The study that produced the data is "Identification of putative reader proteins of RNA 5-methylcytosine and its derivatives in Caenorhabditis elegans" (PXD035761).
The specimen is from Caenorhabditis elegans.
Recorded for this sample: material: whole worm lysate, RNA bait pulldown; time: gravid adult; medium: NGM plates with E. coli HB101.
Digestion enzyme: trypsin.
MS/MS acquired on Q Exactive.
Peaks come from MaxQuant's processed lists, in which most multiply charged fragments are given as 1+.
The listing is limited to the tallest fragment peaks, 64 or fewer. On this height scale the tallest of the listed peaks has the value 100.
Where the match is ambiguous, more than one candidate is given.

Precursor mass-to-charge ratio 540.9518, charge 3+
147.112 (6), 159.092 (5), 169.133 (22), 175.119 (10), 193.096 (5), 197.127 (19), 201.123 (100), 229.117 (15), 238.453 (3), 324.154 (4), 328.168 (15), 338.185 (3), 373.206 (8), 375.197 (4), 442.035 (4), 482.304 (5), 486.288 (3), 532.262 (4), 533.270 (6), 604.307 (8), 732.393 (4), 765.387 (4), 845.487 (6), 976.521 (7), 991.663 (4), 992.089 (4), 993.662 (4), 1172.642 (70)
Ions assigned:
y(1)+	147.112
int(PV-CO)	169.133
int(PV)	197.127
a(2)+	201.123
b(2)+	229.117
int(PVM)	328.168
y(5)+	375.197
y(7)+	533.270
y(8)+	604.307
y(9)+	732.393
y(10)+	845.487
y(11)+	976.521
y(13)+	1172.642
Suggested sequence: DIGYPVMIKASAGGGGK
Match confidence: 99%
Modifications: none | Elemental formula: C71H117N19O22S | Calculated mass: 1619.8341 Da | Error: -0.3 ppm | Species: Caenorhabditis elegans | Order taken from the database: D1-I2, G3-Y4, P5-V6, S11-A12